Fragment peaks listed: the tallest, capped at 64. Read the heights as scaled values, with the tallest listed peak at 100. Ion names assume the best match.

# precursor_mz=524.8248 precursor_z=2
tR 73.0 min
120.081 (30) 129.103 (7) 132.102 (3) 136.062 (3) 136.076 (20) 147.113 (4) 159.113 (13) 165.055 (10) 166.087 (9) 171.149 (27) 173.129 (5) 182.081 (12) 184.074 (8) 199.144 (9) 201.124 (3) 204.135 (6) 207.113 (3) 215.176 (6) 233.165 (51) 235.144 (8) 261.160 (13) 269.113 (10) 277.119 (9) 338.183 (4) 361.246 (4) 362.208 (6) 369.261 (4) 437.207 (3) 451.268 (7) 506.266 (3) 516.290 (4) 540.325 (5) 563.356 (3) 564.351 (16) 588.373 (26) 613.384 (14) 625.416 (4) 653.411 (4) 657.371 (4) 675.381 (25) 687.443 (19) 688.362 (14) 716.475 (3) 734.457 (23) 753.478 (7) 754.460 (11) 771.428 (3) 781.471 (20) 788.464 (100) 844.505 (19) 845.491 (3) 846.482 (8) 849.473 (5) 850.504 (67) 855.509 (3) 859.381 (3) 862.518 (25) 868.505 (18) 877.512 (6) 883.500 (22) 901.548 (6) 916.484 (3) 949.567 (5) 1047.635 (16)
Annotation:
- y(1)-H2O+, 129.103
- imm. Y, 136.076
- y(1)+, 147.113
- a(2)+, 171.149
- b(2)+, 199.144
- y(3)+, 361.246
- b(3)+, 362.208
- y(6)+, 588.373
- y(7)+, 687.443
- y(8)+, 850.504
- y(9)+, 949.567
Top hit: VVYVGGILTK (confident, 99%)
Theoretical neutral mass: 1047.6328 Da
Mass error: +2.1 ppm
Share of listed intensity explained: 24%
Bonds covered: 6 of 9
Species: Homo sapiens
Observed mass: 1047.635 Da
Order not shown by the fragments: G5-I7, L8-T9

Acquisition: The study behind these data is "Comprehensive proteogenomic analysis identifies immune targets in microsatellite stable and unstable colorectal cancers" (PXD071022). The sample was obtained from Homo sapiens. Sample conditions: material: primary tumor tissue (colon); clinical group: colorectal adenocarcinoma; extract: HLA class I peptides (W6/32 immunoprecipitation). Data were acquired on peptides that had not been treated with a protease. Measurements were performed with Orbitrap Ascend as the instrument.